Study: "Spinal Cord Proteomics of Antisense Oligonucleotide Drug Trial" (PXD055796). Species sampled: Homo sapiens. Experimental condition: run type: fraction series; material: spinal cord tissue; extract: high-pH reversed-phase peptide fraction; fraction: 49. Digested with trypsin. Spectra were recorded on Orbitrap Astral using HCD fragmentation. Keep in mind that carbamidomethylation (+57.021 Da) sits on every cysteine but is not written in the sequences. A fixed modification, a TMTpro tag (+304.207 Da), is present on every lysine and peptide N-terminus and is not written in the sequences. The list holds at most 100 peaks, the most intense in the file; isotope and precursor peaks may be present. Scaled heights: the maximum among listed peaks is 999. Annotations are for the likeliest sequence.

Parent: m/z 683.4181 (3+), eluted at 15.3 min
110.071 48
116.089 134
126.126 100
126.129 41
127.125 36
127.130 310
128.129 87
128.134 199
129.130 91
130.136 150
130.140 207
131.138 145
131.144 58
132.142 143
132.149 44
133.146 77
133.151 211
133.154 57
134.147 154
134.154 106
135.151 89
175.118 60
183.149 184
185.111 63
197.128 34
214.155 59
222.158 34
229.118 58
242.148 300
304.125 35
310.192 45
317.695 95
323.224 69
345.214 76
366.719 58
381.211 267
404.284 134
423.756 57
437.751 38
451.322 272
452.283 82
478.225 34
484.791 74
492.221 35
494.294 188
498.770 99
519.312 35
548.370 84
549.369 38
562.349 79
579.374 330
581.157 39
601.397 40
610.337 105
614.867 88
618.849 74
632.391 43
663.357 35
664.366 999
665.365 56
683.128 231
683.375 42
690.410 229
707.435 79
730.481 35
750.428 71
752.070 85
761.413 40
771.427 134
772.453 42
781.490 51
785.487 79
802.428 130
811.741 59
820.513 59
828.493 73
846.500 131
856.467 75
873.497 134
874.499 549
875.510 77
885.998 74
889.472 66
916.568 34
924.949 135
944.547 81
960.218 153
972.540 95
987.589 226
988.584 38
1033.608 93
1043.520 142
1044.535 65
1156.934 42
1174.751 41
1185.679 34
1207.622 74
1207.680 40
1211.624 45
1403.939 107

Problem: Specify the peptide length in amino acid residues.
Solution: Number of residues: 12.

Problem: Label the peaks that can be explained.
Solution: {"451.322": "y1+", "579.374": "y2+", "707.435": "y3+", "820.513": "y4+", "1174.751": "y7+", "404.284": "b1+", "664.366": "b3+", "761.413": "b4+", "874.499": "b5+", "987.589": "b6+", "562.349": "y2-NH3+", "690.410": "y3-NH3+", "916.568": "y5-NH3+", "452.283": "PILQ internal", "126.126": "tag reporter", "126.129": "tag reporter", "127.125": "tag reporter", "127.130": "tag reporter", "128.129": "tag reporter", "128.134": "tag reporter", "129.130": "tag reporter", "130.136": "tag reporter", "130.140": "tag reporter", "131.138": "tag reporter", "131.144": "tag reporter", "132.142": "tag reporter", "132.149": "tag reporter", "133.146": "tag reporter", "133.151": "tag reporter", "133.154": "tag reporter", "134.147": "tag reporter", "134.154": "tag reporter", "135.151": "tag reporter", "665.365": "b3+ M+1", "875.510": "b5+ M+1", "988.584": "b6+ M+1"}

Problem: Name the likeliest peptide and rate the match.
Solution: VMEPILQILQQK
Estimated confidence: confident
Also possible: n/a

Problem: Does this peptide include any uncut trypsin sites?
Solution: Count: 0.